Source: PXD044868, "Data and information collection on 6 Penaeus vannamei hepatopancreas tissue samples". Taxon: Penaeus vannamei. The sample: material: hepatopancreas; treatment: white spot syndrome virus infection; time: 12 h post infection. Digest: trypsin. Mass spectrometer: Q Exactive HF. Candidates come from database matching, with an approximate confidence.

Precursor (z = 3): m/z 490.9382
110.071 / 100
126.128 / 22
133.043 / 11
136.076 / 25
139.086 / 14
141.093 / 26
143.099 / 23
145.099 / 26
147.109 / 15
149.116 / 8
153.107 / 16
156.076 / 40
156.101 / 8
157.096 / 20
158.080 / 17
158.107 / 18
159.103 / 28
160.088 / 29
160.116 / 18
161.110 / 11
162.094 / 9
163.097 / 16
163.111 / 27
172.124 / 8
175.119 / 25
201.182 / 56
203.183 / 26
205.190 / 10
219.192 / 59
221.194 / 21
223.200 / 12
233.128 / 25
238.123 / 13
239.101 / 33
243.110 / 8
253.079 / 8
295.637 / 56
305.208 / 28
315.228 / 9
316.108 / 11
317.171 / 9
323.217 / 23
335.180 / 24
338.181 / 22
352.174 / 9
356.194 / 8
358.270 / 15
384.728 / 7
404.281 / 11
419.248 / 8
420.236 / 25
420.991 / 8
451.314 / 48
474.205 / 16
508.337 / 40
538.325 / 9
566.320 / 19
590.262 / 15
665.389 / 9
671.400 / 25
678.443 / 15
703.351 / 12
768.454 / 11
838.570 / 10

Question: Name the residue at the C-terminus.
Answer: That is lysine (K).

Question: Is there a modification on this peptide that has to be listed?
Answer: Yes. Modification(s): an iTRAQ 8-plex tag on K10.

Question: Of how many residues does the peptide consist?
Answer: 10 amino acid residues.

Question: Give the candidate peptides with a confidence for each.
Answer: HTVHDLPYGK[+304.2054] (99%)

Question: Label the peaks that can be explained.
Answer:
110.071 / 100 immonium H
126.128 / 22 ?
133.043 / 11 ?
136.076 / 25 immonium Y
139.086 / 14 ?
141.093 / 26 ?
143.099 / 23 ?
145.099 / 26 ?
147.109 / 15 ?
149.116 / 8 ?
153.107 / 16 ?
156.076 / 40 ?
156.101 / 8 ?
157.096 / 20 ?
158.080 / 17 ?
158.107 / 18 ?
159.103 / 28 ?
160.088 / 29 ?
160.116 / 18 ?
161.110 / 11 ?
162.094 / 9 ?
163.097 / 16 ?
163.111 / 27 ?
172.124 / 8 ?
175.119 / 25 ?
201.182 / 56 ?
203.183 / 26 ?
205.190 / 10 ?
219.192 / 59 ?
221.194 / 21 ?
223.200 / 12 ?
233.128 / 25 ?
238.123 / 13 b4 2+
239.101 / 33 ?
243.110 / 8 ?
253.079 / 8 ?
295.637 / 56 b5 2+
305.208 / 28 ?
315.228 / 9 ?
316.108 / 11 ?
317.171 / 9 ?
323.217 / 23 ?
335.180 / 24 ?
338.181 / 22 b3
352.174 / 9 b6 2+
356.194 / 8 ?
358.270 / 15 ?
384.728 / 7 y4 2+
404.281 / 11 ?
419.248 / 8 ?
420.236 / 25 ?
420.991 / 8 ?
451.314 / 48 y1
474.205 / 16 ?
508.337 / 40 y2
538.325 / 9 ?
566.320 / 19 ?
590.262 / 15 b5
665.389 / 9 ?
671.400 / 25 y3
678.443 / 15 ?
703.351 / 12 b6
768.454 / 11 y4
838.570 / 10 ?

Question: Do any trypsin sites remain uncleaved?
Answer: Count: 0.